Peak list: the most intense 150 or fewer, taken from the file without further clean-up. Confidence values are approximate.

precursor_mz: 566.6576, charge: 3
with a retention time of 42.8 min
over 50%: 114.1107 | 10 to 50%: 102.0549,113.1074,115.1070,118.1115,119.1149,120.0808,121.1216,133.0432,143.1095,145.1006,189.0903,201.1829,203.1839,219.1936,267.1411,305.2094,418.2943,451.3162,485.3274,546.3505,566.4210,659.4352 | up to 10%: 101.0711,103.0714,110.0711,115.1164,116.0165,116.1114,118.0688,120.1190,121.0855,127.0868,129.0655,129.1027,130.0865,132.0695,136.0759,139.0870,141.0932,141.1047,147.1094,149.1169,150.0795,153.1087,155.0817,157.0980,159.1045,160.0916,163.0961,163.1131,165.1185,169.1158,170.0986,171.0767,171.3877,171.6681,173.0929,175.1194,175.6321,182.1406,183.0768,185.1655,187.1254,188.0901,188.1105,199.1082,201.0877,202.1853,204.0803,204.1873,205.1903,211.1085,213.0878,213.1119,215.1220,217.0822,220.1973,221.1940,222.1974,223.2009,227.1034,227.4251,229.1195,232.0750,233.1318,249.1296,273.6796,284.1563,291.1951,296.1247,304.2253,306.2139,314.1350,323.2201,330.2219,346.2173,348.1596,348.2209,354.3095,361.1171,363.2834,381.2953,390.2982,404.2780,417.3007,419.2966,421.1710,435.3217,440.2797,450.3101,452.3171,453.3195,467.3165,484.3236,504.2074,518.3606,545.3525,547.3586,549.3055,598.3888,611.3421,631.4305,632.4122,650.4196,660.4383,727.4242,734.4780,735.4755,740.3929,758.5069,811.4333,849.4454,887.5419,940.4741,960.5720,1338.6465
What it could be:
- [iTRAQ8plex]-LQLVEAEC[Carbamidomethyl]K[iTRAQ8plex] - 0.99
Calculated monoisotopic mass: 1696.9643 Da | Precursor neutral mass: 1696.951 Da | Residues the ladder does not order: none
Marked peaks:
101.0711 immonium Q
102.0549 immonium E
113.1074 tag reporter
114.1107 tag reporter
115.1070 tag reporter
115.1164 tag reporter
116.1114 tag reporter
118.1115 tag reporter
119.1149 tag reporter
120.1190 tag reporter
121.1216 tag reporter
133.0432 immonium C(cam)
305.2094 cleaved tag
306.2139 cleaved tag 13C
361.1171 AEC[Carbamidomethyl] internal
390.2982 a1+
418.2943 b1+
419.2966 b1+ 13C
451.3162 y1+
452.3171 y1+ 13C
518.3606 a2+
546.3505 b2+
547.3586 b2+ 13C
611.3421 y2+
631.4305 a3+
659.4352 b3+
660.4383 b3+ 13C
740.3929 y3+
758.5069 b4+
811.4333 y4+
887.5419 b5+
940.4741 y5+

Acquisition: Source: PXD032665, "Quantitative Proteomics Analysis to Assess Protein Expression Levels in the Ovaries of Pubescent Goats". organism=Capra hircus. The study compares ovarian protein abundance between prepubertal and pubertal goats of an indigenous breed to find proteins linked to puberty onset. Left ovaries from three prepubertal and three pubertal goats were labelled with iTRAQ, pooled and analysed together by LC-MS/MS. The sample: strain: Anhui white goat; material: ovary; itraq mix: prepubertal and pubertal ovaries. Enzyme: trypsin. The spectra were recorded on Q Exactive HF.